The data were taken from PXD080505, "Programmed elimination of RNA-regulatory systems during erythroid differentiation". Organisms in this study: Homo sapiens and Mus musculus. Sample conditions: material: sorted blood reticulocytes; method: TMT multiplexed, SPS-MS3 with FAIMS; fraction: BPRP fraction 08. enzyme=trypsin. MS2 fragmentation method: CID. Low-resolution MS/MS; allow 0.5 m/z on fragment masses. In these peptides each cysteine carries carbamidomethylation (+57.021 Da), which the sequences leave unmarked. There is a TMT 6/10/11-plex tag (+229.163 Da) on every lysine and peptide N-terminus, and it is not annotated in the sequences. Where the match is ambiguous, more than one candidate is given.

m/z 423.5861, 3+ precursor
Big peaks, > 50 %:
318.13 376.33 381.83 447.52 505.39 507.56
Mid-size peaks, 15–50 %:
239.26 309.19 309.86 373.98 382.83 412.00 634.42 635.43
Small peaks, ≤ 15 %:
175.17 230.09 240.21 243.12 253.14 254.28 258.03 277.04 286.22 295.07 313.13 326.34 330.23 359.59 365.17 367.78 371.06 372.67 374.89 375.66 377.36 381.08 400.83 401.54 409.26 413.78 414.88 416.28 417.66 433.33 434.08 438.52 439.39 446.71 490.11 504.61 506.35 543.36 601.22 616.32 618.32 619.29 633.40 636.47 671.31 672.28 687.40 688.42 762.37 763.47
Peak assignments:
y1 +K	376.33
y4 2+ +AGM	318.13
b3 +IYQ	634.42
b5 2+ +AG	381.83
b6 2+ +M	447.52
b4-NH3	688.42
b6-H2O 2+	438.52
p-H2O 3+	417.66
y1 M+1	377.36
Sequence: IYQAGMK - 80%
Observed mass: 1267.736 Da